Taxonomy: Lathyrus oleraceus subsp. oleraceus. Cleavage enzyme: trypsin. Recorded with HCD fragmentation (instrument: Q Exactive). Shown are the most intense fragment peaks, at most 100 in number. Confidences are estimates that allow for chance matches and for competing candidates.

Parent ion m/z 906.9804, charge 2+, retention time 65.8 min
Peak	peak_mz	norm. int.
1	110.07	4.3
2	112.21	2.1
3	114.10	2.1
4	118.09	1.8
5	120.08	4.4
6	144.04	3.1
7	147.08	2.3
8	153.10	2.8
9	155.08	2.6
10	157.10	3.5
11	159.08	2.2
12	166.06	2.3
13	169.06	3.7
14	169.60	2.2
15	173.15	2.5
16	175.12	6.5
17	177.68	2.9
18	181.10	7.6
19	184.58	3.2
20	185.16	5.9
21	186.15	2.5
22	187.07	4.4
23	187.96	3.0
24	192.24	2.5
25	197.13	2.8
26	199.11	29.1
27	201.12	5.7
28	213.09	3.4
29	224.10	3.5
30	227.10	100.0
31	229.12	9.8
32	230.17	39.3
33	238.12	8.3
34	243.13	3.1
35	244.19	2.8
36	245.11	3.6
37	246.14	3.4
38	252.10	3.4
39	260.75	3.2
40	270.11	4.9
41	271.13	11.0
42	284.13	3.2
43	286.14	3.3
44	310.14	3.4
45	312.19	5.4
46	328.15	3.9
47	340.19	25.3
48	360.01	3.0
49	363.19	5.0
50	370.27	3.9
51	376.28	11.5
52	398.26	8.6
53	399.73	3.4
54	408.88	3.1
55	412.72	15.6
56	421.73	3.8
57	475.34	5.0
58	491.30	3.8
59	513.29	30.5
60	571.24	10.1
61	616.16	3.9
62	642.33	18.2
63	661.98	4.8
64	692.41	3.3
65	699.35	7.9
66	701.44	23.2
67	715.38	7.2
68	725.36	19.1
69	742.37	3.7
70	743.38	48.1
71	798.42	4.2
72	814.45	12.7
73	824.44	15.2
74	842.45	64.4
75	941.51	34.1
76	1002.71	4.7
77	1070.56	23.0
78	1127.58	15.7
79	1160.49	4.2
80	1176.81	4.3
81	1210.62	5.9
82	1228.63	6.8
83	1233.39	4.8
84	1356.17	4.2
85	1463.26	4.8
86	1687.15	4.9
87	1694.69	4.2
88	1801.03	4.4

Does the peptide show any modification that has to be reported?
Yes. Modification entry: a TMT 6/10/11-plex tag on the N-terminus.

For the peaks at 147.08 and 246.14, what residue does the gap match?
The distance between the peaks is 99.06, which fits the residue mass of valine (V), 99.07.

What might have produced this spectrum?
(tmt)-PADETVVEGTPEIVGA
Reliability: confident
Runners-up: -

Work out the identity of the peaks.
842.45 is b6, 743.38 is b5, 230.17 is whole tag, 941.51 is b7, 513.29 is b3, 340.19 is internal PEI, 1070.56 is b8, 725.36 is b5-H2O, 642.33 is b4, 1127.58 is b9, 824.44 is b6-H2O, 814.45 is a6, 398.26 is b2, 715.38 is a5, 1228.63 is b10, 1210.62 is b10-H2O, 370.27 is a2, 328.15 is internal TPE, 246.14 is y3, 310.14 is internal TPE-H2O, 286.14 is internal VEG, 147.08 is y2

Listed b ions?
b2, b3, b4, b5, b6, b7, b8, b9 and b10.

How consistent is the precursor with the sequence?
Using the theoretical m/z of 906.9751, one obtains an error of +5.9 ppm.

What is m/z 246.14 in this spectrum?
At m/z 246.14: y3, corresponding to the last 3 residues (VGA), charge 1+.